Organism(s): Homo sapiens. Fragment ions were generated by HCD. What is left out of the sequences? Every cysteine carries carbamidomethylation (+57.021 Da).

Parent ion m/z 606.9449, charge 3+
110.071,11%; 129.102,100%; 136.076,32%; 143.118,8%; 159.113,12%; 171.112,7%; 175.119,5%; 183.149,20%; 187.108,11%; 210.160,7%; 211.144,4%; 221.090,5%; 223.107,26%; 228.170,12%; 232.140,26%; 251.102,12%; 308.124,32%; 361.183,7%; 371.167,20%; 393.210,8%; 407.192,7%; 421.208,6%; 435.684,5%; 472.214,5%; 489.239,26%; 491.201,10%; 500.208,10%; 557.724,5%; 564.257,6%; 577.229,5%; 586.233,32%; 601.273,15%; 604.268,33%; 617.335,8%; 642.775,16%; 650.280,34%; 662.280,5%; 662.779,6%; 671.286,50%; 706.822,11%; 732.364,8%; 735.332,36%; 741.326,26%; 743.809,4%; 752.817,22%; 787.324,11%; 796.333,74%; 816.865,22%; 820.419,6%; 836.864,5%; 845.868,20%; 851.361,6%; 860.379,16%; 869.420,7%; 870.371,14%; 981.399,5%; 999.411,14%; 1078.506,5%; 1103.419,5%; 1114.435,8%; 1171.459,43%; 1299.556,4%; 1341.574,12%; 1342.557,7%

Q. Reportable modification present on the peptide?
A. The answer is no.

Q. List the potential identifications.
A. KVSYGIGDEEHDQEGR (0.99)

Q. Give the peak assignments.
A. y14++ 796.333 | y12++ 671.286 | y10+ 1171.459 | y5+ 604.268 | y10++ 586.233 | imm. Y 136.076 | int. SYG 308.124 | y6+ 741.326 | y4+ 489.239 | int. SY-CO 223.107 | y2+ 232.140 | y13++ 752.817 | y15++ 845.868 | y6++ 371.167 | y11++ 642.775 | prec-NH3+++ 601.273 | y8+ 999.411 | y7+ 870.371 | int. VS-CO 159.113 | int. SY 251.102 | b2+ 228.170 | y12+ 1341.574 | int. VS 187.108 | imm. H 110.071 | y14-H2O++ 787.324 | y8++ 500.208 | y8-H2O++ 491.201 | int. GI-CO 143.118 | y9+ 1114.435 | y3+ 361.183 | int. VSYG 407.192 | b2-H2O+ 210.160 | int. GI 171.112 | int. SYGI 421.208 | b8+ 820.419 | y12-H2O++ iso1 662.779 | y1+ 175.119 | y9++ 557.724 | y4-NH3+ 472.214 | y8-H2O+ 981.399 | y12-H2O++ 662.280 | int. YG 221.090 | y7++ 435.684 | y10-H2O++ 577.229 | y15-H2O++ 836.864 | b10+ 1078.506 | b2-NH3+ 211.144 | y13-H2O++ 743.809

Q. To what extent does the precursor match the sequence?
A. The theoretical value, m/z 606.9466, yields a relative error of -2.8 ppm.

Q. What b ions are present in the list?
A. b2, b8 and b10.

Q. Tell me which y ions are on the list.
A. y1, y2, y3, y4, y5, y6, y7, y8, y9, y10, y11, y12, y13, y14 and y15.

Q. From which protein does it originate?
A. DNA repair nuclease/redox regulator APEX1 (APEX1, P27695), residues 141 to 156.